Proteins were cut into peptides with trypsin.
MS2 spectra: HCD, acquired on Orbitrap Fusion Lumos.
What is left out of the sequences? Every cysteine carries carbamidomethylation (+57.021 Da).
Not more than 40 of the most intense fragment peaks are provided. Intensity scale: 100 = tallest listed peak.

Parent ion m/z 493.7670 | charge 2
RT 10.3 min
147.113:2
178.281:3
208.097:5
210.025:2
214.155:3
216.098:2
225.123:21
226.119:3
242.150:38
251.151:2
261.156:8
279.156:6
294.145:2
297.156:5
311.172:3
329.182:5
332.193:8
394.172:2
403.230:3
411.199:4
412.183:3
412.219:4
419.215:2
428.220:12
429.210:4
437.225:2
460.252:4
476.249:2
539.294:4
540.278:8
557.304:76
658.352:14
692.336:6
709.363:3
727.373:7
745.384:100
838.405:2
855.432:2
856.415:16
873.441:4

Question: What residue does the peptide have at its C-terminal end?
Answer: It is lysine (K).

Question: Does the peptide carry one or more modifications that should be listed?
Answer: No, there is none to report.

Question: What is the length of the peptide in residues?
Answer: Residue count: 10.

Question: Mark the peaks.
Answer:
| m/z | ion |
|---|---|
| 147.113 | y1 |
| 214.155 | a2 |
| 216.098 | int QS |
| 225.123 | b2-NH3 |
| 226.119 | int PGA |
| 242.150 | b2 |
| 261.156 | y2 |
| 279.156 | y6^2 |
| 297.156 | int PGAA |
| 311.172 | b3-H2O |
| 329.182 | b3 |
| 332.193 | y3 |
| 403.230 | y4 |
| 411.199 | int PGAAN |
| 412.219 | b4-H2O |
| 428.220 | y9-H2O^2 |
| 437.225 | y9^2 |
| 460.252 | y5 |
| 540.278 | y6-NH3 |
| 557.304 | y6 |
| 658.352 | y7 |
| 727.373 | y8-H2O |
| 745.384 | y8 |
| 855.432 | y9-H2O |
| 856.415 | y9-NH3 |
| 873.441 | y9 |

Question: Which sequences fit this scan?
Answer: LQSTPGAANK (99%)

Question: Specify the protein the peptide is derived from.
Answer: mRNA-decapping enzyme 1B (DCP1B, Q8IZD4, Homo sapiens), residues 359 to 368.